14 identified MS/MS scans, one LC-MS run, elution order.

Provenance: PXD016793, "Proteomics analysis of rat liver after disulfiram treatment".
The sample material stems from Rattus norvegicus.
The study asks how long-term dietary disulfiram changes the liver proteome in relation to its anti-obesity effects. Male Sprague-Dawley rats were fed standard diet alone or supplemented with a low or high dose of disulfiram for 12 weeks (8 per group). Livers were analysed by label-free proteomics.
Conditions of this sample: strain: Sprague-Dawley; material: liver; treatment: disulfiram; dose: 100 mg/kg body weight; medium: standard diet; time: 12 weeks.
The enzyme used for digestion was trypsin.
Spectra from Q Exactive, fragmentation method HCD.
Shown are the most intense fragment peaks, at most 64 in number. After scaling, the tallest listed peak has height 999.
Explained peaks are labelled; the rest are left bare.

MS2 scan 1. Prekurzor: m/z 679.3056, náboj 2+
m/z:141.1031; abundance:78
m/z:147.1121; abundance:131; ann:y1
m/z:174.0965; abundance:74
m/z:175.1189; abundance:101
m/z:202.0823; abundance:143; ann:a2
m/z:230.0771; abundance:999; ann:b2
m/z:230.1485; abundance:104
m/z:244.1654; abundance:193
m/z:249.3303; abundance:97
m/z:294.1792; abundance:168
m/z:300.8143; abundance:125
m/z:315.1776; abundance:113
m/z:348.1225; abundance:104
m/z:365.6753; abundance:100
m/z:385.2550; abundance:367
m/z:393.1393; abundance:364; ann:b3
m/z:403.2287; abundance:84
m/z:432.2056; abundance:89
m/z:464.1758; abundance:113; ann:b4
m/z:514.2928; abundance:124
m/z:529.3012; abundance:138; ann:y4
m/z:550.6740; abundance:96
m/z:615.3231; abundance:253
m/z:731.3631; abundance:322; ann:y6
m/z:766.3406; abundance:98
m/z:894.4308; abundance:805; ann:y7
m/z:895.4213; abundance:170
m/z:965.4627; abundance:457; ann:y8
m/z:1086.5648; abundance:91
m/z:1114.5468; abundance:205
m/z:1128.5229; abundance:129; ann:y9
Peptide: DNYAYSDRPEK
Chance of being right: 0.99

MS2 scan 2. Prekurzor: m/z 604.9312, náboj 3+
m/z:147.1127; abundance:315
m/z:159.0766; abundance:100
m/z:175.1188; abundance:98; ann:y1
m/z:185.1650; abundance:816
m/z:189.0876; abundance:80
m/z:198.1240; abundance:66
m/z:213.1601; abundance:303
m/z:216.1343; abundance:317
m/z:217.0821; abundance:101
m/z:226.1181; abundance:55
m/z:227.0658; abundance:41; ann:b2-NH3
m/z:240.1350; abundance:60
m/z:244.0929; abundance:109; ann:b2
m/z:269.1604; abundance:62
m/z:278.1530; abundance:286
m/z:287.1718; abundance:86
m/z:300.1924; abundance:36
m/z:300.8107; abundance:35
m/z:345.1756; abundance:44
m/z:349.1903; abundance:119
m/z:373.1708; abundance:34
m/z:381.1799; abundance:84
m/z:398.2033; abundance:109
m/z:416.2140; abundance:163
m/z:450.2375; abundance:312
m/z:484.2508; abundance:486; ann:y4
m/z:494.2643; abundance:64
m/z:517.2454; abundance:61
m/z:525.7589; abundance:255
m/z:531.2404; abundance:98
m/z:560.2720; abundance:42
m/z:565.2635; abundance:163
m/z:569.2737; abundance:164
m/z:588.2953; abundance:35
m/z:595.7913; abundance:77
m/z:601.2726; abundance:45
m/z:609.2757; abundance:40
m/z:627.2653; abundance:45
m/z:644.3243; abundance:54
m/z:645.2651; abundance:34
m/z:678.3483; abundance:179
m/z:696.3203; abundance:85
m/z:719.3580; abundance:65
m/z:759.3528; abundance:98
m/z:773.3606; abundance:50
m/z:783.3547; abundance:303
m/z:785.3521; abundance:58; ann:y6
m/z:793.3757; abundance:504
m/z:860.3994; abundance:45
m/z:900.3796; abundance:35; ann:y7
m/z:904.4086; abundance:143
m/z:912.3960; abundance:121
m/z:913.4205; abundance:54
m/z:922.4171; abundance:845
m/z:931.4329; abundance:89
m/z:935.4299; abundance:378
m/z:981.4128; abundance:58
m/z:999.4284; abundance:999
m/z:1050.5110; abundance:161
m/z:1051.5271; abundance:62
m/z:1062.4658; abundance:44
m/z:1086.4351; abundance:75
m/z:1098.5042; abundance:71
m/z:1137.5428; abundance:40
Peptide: DQSSTEKHDWDPPDR
Chance of being right: 0.90

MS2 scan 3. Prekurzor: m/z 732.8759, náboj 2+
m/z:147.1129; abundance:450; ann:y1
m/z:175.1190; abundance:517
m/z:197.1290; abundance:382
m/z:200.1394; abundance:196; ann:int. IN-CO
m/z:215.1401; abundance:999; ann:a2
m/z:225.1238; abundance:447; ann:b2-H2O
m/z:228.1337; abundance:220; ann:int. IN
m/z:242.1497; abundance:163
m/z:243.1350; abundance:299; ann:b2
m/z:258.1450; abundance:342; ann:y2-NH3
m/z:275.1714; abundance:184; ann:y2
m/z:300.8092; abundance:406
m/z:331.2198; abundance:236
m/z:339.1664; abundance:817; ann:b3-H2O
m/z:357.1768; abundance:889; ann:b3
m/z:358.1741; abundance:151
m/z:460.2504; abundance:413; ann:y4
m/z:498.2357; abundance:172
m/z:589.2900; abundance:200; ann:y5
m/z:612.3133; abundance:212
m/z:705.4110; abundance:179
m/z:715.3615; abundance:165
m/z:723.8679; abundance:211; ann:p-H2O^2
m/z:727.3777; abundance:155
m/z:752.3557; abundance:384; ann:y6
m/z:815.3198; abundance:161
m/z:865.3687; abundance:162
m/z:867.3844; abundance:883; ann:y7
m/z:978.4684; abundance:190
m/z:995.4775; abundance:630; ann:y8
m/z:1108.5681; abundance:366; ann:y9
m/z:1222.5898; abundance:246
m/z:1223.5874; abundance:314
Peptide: EINLKDYEGQQK
Chance of being right: 0.90

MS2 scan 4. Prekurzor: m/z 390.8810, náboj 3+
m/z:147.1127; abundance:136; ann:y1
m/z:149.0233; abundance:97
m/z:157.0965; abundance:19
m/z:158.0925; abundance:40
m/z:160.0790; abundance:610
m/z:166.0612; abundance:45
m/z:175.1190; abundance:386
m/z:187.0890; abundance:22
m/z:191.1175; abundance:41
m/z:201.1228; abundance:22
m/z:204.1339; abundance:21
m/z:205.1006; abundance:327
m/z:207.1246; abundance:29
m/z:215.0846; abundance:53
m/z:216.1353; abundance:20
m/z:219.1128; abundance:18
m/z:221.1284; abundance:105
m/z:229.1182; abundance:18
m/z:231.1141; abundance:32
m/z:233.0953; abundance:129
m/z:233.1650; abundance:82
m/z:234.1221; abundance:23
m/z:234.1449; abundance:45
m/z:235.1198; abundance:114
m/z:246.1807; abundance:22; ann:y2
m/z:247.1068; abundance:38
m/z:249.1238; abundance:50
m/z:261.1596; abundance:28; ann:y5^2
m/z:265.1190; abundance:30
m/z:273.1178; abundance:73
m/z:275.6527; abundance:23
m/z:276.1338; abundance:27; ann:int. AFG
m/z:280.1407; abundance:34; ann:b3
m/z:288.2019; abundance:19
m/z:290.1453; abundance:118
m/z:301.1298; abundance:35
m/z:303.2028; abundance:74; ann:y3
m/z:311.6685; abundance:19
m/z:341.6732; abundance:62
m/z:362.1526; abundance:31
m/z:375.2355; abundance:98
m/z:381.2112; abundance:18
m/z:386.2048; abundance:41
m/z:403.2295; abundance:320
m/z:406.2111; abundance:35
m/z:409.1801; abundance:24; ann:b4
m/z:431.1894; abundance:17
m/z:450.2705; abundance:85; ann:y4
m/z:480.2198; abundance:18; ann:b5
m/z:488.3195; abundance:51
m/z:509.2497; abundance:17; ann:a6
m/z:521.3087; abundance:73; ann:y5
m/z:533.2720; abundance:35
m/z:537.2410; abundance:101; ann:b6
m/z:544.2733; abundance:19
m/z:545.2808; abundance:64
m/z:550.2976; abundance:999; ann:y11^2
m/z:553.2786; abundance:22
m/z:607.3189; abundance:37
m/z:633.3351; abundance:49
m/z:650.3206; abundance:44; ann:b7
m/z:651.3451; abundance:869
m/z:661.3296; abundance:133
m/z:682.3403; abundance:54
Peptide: AAHEAGLAFGVK
Chance of being right: 0.99

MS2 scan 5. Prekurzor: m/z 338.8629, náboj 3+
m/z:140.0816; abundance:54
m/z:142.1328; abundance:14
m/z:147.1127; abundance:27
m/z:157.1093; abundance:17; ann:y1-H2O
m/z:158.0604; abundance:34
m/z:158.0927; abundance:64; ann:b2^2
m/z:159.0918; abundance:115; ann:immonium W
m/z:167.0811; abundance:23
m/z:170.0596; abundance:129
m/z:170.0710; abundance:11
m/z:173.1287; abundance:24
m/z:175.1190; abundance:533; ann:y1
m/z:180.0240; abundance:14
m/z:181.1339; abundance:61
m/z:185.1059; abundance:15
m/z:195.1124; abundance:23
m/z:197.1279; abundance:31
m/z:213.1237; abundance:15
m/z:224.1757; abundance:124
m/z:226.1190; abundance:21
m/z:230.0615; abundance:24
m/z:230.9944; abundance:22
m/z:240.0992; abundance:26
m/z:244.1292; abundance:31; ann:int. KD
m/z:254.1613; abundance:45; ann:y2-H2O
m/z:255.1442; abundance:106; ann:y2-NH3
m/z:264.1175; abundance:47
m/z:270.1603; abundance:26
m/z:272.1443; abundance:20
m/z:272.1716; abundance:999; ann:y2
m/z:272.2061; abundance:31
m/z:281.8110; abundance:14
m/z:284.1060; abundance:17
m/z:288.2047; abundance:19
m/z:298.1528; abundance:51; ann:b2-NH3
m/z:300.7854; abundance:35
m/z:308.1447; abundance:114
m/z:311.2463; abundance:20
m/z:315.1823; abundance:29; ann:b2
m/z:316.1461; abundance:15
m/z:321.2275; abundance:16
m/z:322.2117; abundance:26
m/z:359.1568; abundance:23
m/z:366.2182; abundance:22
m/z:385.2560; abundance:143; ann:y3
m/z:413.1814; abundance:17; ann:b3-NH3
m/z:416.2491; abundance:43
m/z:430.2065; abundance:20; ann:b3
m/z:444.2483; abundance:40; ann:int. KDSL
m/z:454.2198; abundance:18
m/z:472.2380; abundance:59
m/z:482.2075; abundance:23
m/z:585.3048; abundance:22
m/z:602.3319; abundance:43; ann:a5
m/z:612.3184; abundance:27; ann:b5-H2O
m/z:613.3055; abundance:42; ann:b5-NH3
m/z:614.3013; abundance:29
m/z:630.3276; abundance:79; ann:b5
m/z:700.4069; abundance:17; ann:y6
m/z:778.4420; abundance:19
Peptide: WKDSLIPR
Chance of being right: 0.99

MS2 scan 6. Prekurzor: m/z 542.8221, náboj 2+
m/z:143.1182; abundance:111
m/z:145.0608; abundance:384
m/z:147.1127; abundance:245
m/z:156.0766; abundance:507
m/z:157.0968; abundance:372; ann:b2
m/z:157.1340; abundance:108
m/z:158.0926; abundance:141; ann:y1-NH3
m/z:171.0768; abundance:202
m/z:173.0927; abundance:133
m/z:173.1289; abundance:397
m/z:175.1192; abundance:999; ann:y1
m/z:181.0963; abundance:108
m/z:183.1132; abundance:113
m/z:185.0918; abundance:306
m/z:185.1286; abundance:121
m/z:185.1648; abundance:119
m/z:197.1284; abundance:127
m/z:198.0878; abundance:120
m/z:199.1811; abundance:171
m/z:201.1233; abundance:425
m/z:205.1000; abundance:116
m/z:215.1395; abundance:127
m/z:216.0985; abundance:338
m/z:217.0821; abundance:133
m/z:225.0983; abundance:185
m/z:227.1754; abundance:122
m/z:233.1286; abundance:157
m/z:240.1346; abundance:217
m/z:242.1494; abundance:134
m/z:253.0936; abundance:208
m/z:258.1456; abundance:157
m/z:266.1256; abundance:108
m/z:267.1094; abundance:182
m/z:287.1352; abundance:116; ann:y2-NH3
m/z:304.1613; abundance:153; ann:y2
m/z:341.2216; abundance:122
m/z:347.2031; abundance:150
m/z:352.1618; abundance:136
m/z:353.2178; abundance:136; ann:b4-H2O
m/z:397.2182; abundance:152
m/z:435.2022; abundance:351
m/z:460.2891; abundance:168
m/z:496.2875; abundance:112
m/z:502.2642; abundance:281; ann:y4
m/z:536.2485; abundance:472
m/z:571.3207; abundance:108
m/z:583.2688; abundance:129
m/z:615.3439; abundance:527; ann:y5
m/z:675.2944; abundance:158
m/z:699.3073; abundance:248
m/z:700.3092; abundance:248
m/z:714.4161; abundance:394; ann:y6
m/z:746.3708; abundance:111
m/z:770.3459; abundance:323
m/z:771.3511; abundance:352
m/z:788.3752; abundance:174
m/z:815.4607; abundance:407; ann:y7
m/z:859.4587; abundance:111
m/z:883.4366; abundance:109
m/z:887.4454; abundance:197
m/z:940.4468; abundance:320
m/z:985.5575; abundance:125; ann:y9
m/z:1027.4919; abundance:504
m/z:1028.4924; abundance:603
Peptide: VGLTVITPER
Chance of being right: 0.99
Another precursor seems to contribute: ISGASEKDIVHSGLAYTMER [z=4] - b2 (201.1233), b3 (258.1456), y3 (435.2022), y4 (536.2485), y5 (699.3073), y6 (770.3459), b8 (788.3752), y7 (883.4366), y9 (1027.4919)

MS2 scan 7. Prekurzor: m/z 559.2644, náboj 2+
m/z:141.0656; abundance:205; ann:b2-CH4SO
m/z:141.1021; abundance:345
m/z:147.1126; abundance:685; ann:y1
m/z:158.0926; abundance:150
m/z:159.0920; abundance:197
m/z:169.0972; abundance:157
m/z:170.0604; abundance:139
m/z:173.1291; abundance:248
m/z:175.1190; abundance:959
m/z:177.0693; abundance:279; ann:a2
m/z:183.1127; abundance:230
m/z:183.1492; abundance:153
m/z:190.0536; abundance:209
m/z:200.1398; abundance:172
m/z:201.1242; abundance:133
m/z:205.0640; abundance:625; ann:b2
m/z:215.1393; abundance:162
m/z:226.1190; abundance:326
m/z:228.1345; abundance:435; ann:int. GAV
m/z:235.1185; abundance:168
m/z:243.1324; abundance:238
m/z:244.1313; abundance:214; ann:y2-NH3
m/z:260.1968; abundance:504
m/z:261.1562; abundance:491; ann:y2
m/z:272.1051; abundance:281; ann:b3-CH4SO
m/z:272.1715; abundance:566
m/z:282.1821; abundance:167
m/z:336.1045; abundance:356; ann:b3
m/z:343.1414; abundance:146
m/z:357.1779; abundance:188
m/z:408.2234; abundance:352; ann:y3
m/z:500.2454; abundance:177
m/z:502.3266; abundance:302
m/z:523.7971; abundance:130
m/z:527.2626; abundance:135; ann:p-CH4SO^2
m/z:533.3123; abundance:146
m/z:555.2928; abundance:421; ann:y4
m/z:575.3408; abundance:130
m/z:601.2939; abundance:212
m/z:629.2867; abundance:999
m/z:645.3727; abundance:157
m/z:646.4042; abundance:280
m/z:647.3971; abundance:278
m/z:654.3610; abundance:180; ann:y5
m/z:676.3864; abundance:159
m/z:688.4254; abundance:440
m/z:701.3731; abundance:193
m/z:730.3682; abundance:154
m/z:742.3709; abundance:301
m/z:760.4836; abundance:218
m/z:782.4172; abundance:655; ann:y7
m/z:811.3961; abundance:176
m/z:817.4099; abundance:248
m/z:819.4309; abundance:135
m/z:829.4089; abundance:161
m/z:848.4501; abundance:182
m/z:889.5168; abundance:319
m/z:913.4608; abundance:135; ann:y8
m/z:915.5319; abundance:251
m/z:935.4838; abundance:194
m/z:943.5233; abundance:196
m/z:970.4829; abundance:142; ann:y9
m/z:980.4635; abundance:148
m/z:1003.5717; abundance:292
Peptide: M(+15.99)GMGAVFFNK
Chance of being right: 0.99

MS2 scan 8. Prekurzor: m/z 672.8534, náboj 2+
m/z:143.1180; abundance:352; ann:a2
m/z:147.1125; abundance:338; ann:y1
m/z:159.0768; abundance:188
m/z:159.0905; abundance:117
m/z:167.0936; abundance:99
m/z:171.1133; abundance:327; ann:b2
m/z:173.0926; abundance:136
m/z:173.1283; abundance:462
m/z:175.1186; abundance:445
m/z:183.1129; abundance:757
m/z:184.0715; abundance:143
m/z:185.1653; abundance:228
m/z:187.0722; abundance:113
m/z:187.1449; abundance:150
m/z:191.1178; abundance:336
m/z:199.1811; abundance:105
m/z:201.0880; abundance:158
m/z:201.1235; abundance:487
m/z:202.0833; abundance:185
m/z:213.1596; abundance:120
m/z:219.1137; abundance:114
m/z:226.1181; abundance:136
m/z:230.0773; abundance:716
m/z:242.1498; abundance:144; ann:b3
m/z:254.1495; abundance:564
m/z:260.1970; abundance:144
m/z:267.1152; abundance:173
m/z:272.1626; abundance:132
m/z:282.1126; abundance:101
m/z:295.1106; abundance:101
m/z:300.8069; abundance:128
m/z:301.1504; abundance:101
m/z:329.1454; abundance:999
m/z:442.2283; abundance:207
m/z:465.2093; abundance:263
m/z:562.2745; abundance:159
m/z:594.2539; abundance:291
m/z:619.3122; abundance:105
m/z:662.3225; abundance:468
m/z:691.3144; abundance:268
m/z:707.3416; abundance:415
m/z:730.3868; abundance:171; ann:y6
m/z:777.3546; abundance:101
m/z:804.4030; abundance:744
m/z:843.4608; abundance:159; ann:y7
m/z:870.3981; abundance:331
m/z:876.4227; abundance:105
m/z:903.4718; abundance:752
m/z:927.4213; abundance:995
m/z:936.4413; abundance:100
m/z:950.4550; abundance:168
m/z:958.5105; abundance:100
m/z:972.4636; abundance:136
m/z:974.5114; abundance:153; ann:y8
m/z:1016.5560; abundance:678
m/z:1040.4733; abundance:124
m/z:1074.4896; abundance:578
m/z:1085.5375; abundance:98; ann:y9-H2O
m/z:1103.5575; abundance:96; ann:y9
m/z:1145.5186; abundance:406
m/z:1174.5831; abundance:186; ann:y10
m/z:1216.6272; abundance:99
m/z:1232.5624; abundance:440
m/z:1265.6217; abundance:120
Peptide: AVAEMILEGHFK
Chance of being right: 0.90
Another precursor seems to contribute: ISAFGYLEC(+57.02)SAK [z=2] - b2 (201.1235), b3 (272.1626), y4 (465.2093), y5 (594.2539), y6 (707.3416), y7 (870.3981), y8 (927.4213), y9 (1074.4896), y11 (1232.5624)

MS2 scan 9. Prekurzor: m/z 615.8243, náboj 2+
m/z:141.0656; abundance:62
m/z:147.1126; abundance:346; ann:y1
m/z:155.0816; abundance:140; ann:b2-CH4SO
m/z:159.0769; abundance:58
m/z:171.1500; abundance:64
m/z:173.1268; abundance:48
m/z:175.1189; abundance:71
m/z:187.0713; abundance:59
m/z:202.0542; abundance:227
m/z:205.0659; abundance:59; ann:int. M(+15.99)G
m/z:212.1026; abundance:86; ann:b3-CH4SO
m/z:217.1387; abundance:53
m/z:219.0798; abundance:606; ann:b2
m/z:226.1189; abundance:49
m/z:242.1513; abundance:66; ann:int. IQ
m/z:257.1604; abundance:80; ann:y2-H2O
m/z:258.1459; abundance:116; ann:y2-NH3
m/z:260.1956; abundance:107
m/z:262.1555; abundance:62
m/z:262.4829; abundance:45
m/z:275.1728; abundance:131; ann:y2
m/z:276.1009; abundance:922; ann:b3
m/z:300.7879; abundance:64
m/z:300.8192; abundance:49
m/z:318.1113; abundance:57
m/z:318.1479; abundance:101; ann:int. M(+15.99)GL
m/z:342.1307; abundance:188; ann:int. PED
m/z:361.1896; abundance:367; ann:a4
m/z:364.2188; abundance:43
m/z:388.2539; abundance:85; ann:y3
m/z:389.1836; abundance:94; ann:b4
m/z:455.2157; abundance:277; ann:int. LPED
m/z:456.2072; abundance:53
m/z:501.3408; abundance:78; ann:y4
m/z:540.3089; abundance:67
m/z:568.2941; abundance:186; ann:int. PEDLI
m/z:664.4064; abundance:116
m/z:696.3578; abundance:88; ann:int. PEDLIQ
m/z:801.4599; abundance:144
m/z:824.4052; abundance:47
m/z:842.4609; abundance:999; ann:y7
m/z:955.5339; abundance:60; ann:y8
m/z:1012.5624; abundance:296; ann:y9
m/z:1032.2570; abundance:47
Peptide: AM(+15.99)GLPEDLIQK
Chance of being right: 0.99

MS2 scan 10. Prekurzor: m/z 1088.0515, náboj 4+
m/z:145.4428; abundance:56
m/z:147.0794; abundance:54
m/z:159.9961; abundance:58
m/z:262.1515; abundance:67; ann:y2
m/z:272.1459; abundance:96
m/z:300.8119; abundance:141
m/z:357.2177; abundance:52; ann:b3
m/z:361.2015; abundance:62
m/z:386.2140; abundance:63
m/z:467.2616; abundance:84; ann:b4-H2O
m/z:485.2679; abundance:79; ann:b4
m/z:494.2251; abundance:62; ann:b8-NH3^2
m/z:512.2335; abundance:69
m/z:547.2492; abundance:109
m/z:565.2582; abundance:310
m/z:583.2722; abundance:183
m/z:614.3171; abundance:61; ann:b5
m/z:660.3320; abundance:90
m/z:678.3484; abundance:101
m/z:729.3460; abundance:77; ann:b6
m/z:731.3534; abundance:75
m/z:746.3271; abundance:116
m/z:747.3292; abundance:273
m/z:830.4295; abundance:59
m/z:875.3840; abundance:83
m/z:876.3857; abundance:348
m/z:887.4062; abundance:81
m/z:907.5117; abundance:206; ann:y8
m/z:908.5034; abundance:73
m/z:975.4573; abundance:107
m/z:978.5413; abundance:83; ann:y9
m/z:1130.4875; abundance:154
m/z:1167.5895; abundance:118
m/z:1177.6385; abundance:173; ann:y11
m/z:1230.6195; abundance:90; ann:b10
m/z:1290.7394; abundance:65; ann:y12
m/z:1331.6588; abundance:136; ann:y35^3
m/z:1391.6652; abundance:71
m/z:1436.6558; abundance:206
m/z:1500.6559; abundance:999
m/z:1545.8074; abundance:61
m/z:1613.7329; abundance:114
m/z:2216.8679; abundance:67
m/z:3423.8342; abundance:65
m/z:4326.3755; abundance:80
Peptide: DLKQEDFQLLC(+57.02)PDGTKKPVTEFATC(+57.02)HLAQAPNHVVVSR
Chance of being right: 0.90

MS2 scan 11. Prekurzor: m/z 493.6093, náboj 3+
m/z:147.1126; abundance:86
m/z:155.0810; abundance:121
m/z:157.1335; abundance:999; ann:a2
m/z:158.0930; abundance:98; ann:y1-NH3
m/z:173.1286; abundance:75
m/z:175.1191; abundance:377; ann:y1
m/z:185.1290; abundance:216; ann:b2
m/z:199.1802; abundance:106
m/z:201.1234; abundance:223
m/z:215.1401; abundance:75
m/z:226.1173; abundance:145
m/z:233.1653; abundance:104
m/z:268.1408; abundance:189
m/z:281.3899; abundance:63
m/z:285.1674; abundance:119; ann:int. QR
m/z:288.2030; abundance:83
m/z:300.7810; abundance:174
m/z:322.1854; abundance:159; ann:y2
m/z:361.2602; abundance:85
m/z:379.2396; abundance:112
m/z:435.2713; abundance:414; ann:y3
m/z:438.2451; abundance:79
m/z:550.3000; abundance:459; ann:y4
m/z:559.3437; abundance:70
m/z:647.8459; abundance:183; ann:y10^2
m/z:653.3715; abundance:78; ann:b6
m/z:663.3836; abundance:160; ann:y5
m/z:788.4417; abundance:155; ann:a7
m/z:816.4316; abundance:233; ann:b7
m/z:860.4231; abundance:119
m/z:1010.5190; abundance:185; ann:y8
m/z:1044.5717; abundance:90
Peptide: ALQRPSYLDLFR
Chance of being right: 0.99

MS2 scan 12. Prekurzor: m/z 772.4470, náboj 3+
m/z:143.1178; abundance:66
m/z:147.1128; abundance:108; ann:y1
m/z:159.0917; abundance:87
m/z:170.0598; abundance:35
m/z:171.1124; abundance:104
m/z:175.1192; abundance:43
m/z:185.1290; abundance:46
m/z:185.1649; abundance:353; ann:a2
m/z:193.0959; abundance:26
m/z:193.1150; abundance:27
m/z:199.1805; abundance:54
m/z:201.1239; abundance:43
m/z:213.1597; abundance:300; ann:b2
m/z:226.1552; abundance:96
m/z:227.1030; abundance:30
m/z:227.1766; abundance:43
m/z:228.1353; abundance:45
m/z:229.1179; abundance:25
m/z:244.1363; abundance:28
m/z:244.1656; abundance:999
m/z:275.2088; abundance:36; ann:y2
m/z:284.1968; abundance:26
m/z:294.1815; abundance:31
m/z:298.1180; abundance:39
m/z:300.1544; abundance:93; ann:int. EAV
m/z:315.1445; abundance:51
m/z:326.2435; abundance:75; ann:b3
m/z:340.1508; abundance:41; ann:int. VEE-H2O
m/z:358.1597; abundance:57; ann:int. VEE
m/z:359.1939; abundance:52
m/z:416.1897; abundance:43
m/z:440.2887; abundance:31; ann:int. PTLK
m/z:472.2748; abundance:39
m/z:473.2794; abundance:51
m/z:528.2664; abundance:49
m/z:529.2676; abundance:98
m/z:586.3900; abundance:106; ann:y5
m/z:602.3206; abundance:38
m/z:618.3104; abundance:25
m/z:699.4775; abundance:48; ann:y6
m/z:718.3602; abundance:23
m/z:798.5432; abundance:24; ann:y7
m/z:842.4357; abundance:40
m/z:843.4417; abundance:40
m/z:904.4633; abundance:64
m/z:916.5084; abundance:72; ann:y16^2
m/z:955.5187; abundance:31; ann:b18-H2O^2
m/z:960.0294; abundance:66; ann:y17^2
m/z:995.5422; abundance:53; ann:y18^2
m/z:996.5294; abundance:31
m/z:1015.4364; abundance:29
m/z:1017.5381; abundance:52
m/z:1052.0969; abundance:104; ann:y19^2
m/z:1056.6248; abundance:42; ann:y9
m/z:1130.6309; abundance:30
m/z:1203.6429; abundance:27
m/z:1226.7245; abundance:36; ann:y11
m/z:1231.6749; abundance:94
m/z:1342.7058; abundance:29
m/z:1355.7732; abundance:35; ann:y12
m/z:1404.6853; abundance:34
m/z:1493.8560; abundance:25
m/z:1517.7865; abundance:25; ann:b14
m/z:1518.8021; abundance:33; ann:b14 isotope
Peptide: VLLASPELHEAVEEVLPTLKK
Chance of being right: 0.99
Another precursor seems to contribute: WQTLLSVDDLVEK [z=2] - b2 (315.1445), b3 (416.1897), y6 (718.3602), y8 (904.4633), y10 (1130.6309), y11 (1231.6749)

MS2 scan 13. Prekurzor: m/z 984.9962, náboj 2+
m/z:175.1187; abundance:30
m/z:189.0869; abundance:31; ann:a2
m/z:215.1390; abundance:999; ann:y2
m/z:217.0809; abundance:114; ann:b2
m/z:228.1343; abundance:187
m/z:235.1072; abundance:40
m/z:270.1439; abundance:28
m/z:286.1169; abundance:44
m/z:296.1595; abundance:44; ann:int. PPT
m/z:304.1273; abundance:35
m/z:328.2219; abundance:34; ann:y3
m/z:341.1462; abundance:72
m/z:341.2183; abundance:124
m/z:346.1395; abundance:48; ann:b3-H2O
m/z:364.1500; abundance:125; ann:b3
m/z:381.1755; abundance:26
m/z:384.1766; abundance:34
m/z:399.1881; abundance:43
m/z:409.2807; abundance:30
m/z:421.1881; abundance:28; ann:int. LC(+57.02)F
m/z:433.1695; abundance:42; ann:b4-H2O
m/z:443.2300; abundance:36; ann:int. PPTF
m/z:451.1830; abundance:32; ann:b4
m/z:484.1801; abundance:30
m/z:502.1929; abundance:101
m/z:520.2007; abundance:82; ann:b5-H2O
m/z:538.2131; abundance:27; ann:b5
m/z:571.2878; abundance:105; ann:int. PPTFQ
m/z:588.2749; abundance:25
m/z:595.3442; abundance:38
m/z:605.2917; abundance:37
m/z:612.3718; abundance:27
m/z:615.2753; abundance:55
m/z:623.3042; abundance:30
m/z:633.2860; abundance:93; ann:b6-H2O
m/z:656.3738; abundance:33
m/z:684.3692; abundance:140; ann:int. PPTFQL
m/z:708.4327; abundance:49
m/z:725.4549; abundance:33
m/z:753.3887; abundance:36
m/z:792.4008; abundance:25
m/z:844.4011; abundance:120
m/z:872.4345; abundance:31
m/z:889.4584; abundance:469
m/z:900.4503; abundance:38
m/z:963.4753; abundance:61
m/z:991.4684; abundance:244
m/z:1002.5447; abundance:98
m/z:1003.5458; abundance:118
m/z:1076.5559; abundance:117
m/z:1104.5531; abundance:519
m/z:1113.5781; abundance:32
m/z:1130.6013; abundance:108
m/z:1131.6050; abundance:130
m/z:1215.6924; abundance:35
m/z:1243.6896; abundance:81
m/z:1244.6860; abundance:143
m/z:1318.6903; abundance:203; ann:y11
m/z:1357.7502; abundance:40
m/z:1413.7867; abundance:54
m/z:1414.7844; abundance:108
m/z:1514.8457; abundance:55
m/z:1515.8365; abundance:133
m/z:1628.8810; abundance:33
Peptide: SEFSSIPPTFQLC(+57.02)FIPV
Chance of being right: 0.90
Another precursor seems to contribute: LNLLTGLLQLPPELMFR [z=2] - y1 (175.1187), b2 (228.1343), b3 (341.2183), b6 (612.3718), b7 (725.4549), y7 (889.4584), y8 (1002.5447), y9 (1130.6013), y10 (1243.6896), y12 (1413.7867), y13 (1514.8457)

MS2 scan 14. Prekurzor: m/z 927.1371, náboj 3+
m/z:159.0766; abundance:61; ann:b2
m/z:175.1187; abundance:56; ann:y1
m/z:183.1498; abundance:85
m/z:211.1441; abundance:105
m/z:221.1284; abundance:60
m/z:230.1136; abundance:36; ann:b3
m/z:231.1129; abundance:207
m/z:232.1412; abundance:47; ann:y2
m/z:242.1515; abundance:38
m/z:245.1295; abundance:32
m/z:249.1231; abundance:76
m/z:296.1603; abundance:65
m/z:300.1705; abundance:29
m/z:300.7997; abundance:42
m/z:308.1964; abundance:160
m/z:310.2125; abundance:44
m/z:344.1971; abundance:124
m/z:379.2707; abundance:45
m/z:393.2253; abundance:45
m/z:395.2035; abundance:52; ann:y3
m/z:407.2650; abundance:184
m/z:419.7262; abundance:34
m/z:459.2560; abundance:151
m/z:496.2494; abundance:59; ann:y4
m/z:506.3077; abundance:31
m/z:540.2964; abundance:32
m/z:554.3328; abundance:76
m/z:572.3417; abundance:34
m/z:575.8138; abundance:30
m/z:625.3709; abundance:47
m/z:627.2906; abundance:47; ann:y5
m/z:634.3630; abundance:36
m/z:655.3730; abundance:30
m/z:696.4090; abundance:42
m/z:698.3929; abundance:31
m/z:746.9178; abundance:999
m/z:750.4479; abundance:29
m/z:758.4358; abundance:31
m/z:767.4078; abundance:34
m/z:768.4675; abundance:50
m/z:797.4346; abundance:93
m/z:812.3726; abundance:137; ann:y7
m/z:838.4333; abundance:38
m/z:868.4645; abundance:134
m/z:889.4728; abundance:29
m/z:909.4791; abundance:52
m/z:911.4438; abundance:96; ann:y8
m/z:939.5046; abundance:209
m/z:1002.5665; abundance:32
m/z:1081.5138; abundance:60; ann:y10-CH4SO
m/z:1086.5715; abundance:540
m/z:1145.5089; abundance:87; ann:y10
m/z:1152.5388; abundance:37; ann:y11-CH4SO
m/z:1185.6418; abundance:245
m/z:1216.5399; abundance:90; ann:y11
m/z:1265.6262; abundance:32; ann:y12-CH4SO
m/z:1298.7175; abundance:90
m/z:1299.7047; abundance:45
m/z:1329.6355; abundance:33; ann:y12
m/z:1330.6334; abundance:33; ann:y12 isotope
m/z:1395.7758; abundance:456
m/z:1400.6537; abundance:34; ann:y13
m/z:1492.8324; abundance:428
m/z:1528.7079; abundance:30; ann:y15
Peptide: SAAPGGGSVAAAVAALGAALASM(+15.99)VGQMTYGR
Chance of being right: 0.90
Another precursor seems to contribute: FTLPPLVFAAYQLAFR [z=2] - b2 (249.1231), y3 (393.2253), y4 (506.3077), y5 (634.3630), b7 (768.4675), y6 (797.4346), y7 (868.4645), y8 (939.5046), y9 (1086.5715), y10 (1185.6418), y11 (1298.7175), y12 (1395.7758), y13 (1492.8324)